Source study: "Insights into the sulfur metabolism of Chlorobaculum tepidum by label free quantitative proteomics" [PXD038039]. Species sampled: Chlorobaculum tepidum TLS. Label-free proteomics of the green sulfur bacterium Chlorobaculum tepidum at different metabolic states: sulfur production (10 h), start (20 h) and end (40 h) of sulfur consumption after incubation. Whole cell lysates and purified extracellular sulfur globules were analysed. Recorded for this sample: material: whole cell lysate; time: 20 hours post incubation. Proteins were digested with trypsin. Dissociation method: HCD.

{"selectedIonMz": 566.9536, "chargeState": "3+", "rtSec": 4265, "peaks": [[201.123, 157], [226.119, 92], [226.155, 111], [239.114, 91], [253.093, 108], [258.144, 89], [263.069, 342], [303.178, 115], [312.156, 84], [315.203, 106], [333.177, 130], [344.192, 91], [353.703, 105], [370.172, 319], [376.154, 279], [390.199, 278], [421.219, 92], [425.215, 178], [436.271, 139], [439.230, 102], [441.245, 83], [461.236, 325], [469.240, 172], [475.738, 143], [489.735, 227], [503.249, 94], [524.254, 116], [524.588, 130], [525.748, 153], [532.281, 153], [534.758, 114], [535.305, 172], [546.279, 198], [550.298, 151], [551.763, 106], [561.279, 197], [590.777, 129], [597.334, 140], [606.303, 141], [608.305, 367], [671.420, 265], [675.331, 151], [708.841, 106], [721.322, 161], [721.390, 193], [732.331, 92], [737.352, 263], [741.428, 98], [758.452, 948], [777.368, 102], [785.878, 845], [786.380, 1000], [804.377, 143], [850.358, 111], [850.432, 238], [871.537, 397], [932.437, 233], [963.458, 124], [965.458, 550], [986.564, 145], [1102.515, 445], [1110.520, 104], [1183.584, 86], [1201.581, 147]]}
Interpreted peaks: y3 (333.177) | y4 (390.199) | y5 (461.236) | y6 (608.305) | y7 (721.390) | y8 (850.432) | y9 (965.458) | y10 (1102.515) | y10²⁺ (551.763) | y11 (1201.581) | y13²⁺ (708.841) | y14²⁺ (737.352) | y15²⁺ (785.878) | y15³⁺ (524.254) | b2 (226.155) | b6 (597.334) | b8²⁺ (425.215) | b9²⁺ (489.735) | b10²⁺ (546.279) | y2-H2O (258.144) | y11-H2O (1183.584) | y15-NH3²⁺ (777.368) | b13-NH3²⁺ (675.331) | p-NH3³⁺ (561.279) | int(HD) (253.093) | int(PGSQ) (370.172) | int(PGSQV) (469.240) | int(PGSQVH) (606.303) | y15³⁺ isotope (524.588) | y15²⁺ isotope (786.380)
Shortlist:
1. KPGSQVHDELFAGGEK - almost certain, 99%
Modifications: none
Elemental formula: C74H115N21O25
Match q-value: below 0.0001
Protein's organism: Chlorobaculum tepidum